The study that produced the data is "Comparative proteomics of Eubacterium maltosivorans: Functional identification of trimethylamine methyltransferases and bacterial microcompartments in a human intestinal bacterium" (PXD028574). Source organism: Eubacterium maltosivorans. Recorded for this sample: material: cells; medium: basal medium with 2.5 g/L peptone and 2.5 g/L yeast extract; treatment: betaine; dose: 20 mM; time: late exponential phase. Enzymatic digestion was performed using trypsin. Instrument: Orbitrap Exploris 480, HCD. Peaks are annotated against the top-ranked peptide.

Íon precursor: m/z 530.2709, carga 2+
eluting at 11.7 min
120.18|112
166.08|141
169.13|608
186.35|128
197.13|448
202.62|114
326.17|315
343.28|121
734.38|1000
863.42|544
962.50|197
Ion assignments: a2+ = 169.13, b2+ = 197.13, b3+ = 326.17, y6+ = 734.38, y7+ = 863.42
Proposed sequence: PVEPEVAYR (confidence 70%)
Precursor neutral mass: 1058.527 Da